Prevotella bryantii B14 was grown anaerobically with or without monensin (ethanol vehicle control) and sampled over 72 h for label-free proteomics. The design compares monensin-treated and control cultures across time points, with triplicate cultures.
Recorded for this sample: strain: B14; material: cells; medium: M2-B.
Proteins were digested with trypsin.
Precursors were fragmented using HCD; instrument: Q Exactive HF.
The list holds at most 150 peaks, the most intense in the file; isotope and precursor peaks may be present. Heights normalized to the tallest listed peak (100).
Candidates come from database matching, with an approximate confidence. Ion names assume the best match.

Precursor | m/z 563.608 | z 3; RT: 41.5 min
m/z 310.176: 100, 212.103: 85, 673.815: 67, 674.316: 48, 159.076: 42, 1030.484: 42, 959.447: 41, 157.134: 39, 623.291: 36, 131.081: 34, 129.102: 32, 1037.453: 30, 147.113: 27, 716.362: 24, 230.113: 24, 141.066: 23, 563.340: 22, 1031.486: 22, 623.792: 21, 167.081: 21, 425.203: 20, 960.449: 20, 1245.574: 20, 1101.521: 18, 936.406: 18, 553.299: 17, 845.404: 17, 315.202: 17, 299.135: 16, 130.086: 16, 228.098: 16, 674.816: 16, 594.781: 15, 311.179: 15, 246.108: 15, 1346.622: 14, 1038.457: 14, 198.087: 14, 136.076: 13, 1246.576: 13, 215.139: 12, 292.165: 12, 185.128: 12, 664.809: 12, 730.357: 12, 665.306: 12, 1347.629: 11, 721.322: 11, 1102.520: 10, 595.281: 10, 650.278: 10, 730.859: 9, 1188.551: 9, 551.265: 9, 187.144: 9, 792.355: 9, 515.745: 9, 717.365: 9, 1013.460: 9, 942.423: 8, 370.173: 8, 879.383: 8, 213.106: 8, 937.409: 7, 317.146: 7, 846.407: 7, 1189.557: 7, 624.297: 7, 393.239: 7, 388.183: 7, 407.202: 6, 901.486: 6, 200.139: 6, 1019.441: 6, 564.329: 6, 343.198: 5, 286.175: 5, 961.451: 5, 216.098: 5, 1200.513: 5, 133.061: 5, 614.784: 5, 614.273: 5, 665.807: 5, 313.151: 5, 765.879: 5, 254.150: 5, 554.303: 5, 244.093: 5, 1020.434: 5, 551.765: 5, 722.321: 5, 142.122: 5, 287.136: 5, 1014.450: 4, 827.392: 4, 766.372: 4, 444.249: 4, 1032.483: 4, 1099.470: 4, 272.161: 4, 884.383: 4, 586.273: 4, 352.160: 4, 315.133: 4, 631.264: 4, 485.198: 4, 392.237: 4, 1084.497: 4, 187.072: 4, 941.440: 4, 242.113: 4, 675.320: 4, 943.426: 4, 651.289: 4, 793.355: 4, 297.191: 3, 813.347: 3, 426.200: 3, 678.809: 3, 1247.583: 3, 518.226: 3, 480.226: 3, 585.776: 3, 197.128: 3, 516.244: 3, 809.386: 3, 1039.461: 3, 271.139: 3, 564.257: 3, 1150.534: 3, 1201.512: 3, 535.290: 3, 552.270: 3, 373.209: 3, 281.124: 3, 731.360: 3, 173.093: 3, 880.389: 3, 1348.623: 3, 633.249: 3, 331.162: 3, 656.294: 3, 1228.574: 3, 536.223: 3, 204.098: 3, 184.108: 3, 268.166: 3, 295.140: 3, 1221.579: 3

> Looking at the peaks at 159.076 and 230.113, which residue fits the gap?
Spacing 71.037 -> alanine (A), residue mass 71.037.

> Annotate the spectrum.
m/z 147.113: y1+
m/z 310.176: y2+
m/z 425.203: y3+
m/z 553.299: y4+
m/z 716.362: y5+
m/z 845.404: y6+
m/z 959.447: y7+
m/z 480.226: y7++
m/z 1030.484: y8+
m/z 515.745: y8++
m/z 1101.521: y9+
m/z 551.265: y9++
m/z 1188.551: y10+
m/z 594.781: y10++
m/z 1245.574: y11+
m/z 623.291: y11++
m/z 1346.622: y12+
m/z 673.815: y12++
m/z 730.357: y13++
m/z 765.879: y14++
m/z 809.386: y15++
m/z 159.076: b2+
m/z 230.113: b3+
m/z 343.198: b4+
m/z 444.249: b5+
m/z 129.102: y1-H2O+
m/z 130.086: y1-NH3+
m/z 292.165: y2-H2O+
m/z 204.098: y3-H2O++
m/z 535.290: y4-H2O+
m/z 941.440: y7-H2O+
m/z 942.423: y7-NH3+
m/z 1013.460: y8-NH3+
m/z 1084.497: y9-NH3+
m/z 585.776: y10-H2O++
m/z 586.273: y10-NH3++
m/z 614.784: y11-NH3++
m/z 664.809: y12-H2O++
m/z 141.066: b2-H2O+
m/z 212.103: b3-H2O+
m/z 827.392: b10-NH3+
m/z 131.081: a2+
m/z 315.202: a4+
m/z 157.134: int(AI-CO)
m/z 185.128: int(AI)
m/z 187.144: int(IT-CO)
m/z 197.128: int(IT-H2O)
m/z 198.087: int(GSA-H2O)
m/z 215.139: int(IT)
m/z 216.098: int(GSA)
m/z 228.098: int(TGS-H2O)
m/z 244.093: int(NE)
m/z 246.108: int(TGS)
m/z 254.150: int(SAI-H2O)
m/z 268.166: int(AIT-H2O)
m/z 272.161: int(SAI)
m/z 286.175: int(AIT)
m/z 287.136: int(GSAA)
m/z 317.146: int(TGSA)
m/z 373.209: int(SAIT)
m/z 136.076: immonium Y
m/z 213.106: b3-H2O+ iso1
m/z 311.179: y2+ iso1
m/z 516.244: y8++ iso1
m/z 551.765: y9++ iso1
m/z 552.270: y9++ iso2
m/z 554.303: y4+ iso1
m/z 595.281: y10++ iso1
m/z 623.792: y11++ iso1
m/z 624.297: y11++ iso2
m/z 665.306: y12-H2O++ iso1
m/z 665.807: y12-H2O++ iso2
m/z 674.316: y12++ iso1
m/z 674.816: y12++ iso2
m/z 675.320: y12++ iso3
m/z 717.365: y5+ iso1
m/z 730.859: y13++ iso1
m/z 731.360: y13++ iso2
m/z 846.407: y6+ iso1
m/z 943.426: y7-NH3+ iso1
m/z 960.449: y7+ iso1
m/z 961.451: y7+ iso2
m/z 1031.486: y8+ iso1
m/z 1032.483: y8+ iso2
m/z 1102.520: y9+ iso1
m/z 1189.557: y10+ iso1
m/z 1246.576: y11+ iso1
m/z 1247.583: y11+ iso2
m/z 1347.629: y12+ iso1
m/z 1348.623: y12+ iso2

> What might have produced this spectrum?
ASAITGSAANEYKDYK
Confidence in the match: 99%
Alternatives: n/a

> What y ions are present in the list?
y1, y2, y3, y4, y5, y6, y7, y8, y9, y10, y11, y12, y13, y14 and y15.